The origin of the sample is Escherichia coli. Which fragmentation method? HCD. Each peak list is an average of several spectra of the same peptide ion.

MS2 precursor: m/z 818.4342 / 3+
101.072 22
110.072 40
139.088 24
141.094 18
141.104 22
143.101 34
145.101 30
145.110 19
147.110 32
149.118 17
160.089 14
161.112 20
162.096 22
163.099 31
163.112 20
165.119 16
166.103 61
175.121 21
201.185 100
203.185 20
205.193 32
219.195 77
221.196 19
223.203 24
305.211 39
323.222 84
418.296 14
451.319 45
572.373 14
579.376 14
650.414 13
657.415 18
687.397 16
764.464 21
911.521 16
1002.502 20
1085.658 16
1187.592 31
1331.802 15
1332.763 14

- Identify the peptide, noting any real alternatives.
  [iTRAQ8plex]-PGIDAEDANVQQFNAQK[iTRAQ8plex] (confidence 0.99)

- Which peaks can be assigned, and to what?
  101.07 -> Q immonium | 305.21 -> cleaved tag | 451.32 -> y1 | 572.37 -> b3 | 579.38 -> y2 | 650.41 -> y3 | 687.40 -> b4 | 764.46 -> y4 | 911.52 -> y5 | 1002.50 -> b7 | 1187.59 -> b9

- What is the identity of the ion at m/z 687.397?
  What appears at m/z 687.397 is b4, namely the first 4 residues (PGID), charge 1+.

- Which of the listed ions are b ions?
  b3, b4, b7 and b9.